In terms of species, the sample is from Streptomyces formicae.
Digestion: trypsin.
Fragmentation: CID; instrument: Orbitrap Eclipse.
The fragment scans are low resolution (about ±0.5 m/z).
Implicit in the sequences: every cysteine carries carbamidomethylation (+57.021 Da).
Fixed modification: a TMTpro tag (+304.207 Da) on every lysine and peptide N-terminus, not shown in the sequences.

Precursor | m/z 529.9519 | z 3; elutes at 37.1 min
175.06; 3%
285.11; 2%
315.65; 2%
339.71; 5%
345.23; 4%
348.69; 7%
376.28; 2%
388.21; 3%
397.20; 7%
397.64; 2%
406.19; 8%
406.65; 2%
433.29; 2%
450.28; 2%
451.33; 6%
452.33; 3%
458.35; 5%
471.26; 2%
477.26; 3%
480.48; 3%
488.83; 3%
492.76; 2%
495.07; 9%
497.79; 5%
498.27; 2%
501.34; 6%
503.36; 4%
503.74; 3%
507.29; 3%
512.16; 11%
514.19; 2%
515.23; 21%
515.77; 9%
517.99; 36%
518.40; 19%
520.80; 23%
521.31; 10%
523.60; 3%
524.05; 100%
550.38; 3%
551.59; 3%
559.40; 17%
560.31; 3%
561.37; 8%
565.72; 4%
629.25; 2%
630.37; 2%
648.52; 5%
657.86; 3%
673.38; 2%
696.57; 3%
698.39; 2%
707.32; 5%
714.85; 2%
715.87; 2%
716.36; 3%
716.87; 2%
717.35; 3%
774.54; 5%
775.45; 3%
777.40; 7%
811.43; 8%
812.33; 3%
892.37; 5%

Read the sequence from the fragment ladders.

With a charge of 3+, the precursor at m/z 529.9519 amounts to 1586.834 Da as a neutral molecule.

The y series is read from the C-terminus and starts from water plus a proton (19.018):
y1 175.06: +156.04 = R
y3 345.23: +170.17 = maybe A + V, or G + L/I; order not shown
y4 458.35: +113.12 = L/I
y5 559.40: +101.05 = T
y7 811.43: +252.03 = maybe D + H; order not shown
Whole peptide (MH+) minus the last y ion: 776.41 = residues not identified by this step

Starting from a proton (1.007), the b series reads from the N-terminus:
b1 376.28: +375.27 = A with the terminal +304.21
b2 433.29: +57.01 = G
b3 561.37: +128.08 = Q
b4 648.52: +87.15 = S
b5 777.40: +128.88 = E
b6 892.37: +114.97 = D

Given the precursor mass, the b ion at 892.37 and the y ion at 559.40 break bonds that are 137.08 apart: H

Result: AGQSEDHTL{170.17}R, incomplete where a mass is shown. Each L may be isoleucine.

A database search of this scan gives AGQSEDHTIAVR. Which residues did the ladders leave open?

170.17 Da is AV, whose residues add up to 170.106.
Total: 1586.834 Da calculated, 1586.834 Da from the precursor.

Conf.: 99%
Peaks accounted for:
y1: 175.06
y3: 345.23
y6^2: 348.69
b1: 376.28
b2: 433.29
y4: 458.35
b7^2: 515.23
precursor-H2O^3: 524.05
y5: 559.40
y5 iso1: 560.31
b3: 561.37
b4-H2O: 630.37
b4: 648.52
b10^2: 657.86
b5: 777.40
y7: 811.43
y7 iso1: 812.33
b6: 892.37